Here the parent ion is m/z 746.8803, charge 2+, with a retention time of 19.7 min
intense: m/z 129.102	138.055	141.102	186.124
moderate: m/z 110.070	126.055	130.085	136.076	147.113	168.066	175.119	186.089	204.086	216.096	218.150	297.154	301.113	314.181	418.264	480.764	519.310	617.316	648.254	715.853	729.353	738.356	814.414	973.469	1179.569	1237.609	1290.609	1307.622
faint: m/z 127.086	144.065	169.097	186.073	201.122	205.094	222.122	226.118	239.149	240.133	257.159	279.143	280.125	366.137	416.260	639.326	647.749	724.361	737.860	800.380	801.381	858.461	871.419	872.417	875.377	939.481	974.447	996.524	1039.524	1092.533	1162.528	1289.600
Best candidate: K[+57.0215]QSTDEEVTSLAK
Match probability: 0.55
Other contenders: [+57.0215]-KQSTDEEVTSLAK 0.35
Same sequence; the site is what is uncertain.
Protein's organism: Homo sapiens; Measured neutral mass: 1491.746 Da
Peak identities under the best match:
- 129.102: y1-H2O
- 130.085: y1-NH3
- 147.113: y1
- 201.122: y2-NH3
- 218.150: y2
- 297.154: b2-NH3
- 314.181: b2
- 418.264: y4
- 519.310: y5
- 737.860: precursor-H2O(2+)
- 738.356: precursor-NH3(2+)
- 858.461: y8-H2O
- 875.377: b7
- 973.469: y9-H2O
- 974.447: b8
- 1092.533: y10
- 1162.528: b10
- 1179.569: y11
- 1289.600: y12-H2O
- 1290.609: y12-NH3
- 1307.622: y12

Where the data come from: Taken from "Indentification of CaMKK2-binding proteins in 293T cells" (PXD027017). Derived from Homo sapiens. Sample conditions: strain: HEK293T; material: cells; genotype: Flag empty vector; treatment: pull-down control (Flag empty vector); extract: anti-Flag immunoprecipitate. Enzyme used for proteolysis: trypsin. The mass spectrometer used was Q Exactive, with HCD as the fragmentation method.